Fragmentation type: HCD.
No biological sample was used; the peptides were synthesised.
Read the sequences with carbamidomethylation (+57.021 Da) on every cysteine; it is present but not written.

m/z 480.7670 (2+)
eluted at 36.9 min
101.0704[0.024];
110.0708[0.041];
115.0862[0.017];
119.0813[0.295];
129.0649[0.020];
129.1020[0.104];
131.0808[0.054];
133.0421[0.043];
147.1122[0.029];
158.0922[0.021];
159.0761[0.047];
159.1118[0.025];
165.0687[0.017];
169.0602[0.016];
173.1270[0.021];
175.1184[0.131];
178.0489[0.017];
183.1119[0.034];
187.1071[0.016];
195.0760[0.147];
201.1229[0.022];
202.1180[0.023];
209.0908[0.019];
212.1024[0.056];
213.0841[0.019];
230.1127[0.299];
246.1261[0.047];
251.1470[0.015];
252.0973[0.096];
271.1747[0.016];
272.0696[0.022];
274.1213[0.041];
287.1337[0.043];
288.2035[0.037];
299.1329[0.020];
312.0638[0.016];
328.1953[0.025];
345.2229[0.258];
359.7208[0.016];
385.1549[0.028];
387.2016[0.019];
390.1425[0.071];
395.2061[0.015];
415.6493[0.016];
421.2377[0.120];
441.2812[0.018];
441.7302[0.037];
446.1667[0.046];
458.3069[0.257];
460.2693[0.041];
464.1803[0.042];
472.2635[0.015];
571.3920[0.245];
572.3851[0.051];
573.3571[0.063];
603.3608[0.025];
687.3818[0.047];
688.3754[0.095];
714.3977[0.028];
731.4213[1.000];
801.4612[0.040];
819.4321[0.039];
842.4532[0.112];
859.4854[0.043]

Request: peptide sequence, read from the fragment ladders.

Charge 2+ and m/z 480.7670 put the neutral mass of the precursor at 959.519 Da.

y series, read from the C-terminus, starting from water plus a proton (19.018):
y1 175.1184: +156.1006 = R
y2 288.2035: +113.0851 = L/I
y3 345.2229: +57.0194 = G
y4 458.3069: +113.0840 = L/I
y5 571.3920: +113.0851 = L/I
y6 731.4213: +160.0293 = C(+57.02)
y7 859.4854: +128.0641 = Q
MH+ minus the last y ion: 101.04 = T

b fragments, read from the N-terminus, starting with one proton (1.007):
b2 230.1127: +229.1054 = a gap that could be Q + T
b3 390.1425: +160.0298 = C(+57.02)

Peptide matched to the spectrum: TQCLLGLR, computed mass 959.522 Da. Caveat: nothing in these steps tells L from I.

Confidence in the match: confident, 99%
Fragment assignments: 101.0704 is Q immonium; 133.0421 is C(cam) immonium; 158.0922 is y1-NH3; 175.1184 is y1; 202.1180 is a2; 212.1024 is b2-H2O; 213.0841 is b2-NH3; 230.1127 is b2; 246.1261 is internal CL-CO; 271.1747 is y2-NH3; 274.1213 is internal CL; 288.2035 is y2; 328.1953 is y3-NH3; 345.2229 is y3; 387.2016 is internal CLL; 390.1425 is b3; 441.2812 is y4-NH3; 458.3069 is y4; 571.3920 is y5; 714.3977 is y6-NH3; 731.4213 is y6; 842.4532 is y7-NH3; 859.4854 is y7